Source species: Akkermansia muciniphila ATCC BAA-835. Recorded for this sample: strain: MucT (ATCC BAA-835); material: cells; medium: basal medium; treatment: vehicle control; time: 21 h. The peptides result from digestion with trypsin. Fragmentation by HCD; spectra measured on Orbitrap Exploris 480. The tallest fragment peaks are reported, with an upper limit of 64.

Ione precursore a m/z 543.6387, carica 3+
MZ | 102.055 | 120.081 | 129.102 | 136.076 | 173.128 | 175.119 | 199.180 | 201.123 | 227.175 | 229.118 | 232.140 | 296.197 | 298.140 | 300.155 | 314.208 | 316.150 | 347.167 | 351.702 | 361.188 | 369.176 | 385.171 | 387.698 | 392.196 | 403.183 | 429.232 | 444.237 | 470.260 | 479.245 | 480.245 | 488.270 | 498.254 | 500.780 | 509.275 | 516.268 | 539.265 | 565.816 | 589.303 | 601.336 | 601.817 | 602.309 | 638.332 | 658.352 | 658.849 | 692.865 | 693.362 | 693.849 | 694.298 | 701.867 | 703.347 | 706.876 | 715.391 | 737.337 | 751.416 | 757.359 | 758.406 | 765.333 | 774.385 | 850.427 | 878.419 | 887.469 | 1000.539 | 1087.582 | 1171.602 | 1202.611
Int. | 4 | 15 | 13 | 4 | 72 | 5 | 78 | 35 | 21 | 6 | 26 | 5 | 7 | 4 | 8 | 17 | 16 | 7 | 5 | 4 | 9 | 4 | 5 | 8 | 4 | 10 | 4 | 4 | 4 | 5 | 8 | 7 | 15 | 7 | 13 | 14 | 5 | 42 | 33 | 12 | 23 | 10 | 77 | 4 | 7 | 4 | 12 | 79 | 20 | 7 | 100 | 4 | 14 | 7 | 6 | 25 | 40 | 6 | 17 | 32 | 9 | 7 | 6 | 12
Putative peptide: LISLDSLLANNKN(deam)GR (confidence 0.99)
Mods: deamidation on N13 | Monoisotopic mass: 1627.8893 Da | Cleavages seen: 13 of 14 | Protein: Verru_Chthon cassette protein A (Amuc_0172, B2ULX2) | Location: 282-296 | Organism: Akkermansia muciniphila | Neutral mass: 1627.894 Da | Order taken from the database: N11-K12
Annotated peaks: 175.119 y1 +R; 232.140 y2 +G; 347.167 y3 +N(deam); 589.303 y5 +NK; 703.347 y6 +N; 774.385 y7 +A; 387.698 y7++; 887.469 y8 +L; 444.237 y8++; 500.780 y9++ +L; 1087.582 y10 +S; 1202.611 y11 +D; 658.352 y12++ +L; 701.867 y13++ +S; 758.406 y14++ +I; 227.175 b2 +LI; 314.208 b3 +S; 757.359 y7-NH3; 692.865 y13-H2O++; 296.197 b3-H2O; 199.180 a2; 173.128 internal IS-CO; 201.123 internal IS; 229.118 internal LD; 298.140 internal SLD-H2O; 316.150 internal SLD; 403.183 internal SLDS; 429.232 internal ISLD; 693.362 y13-H2O++ iso1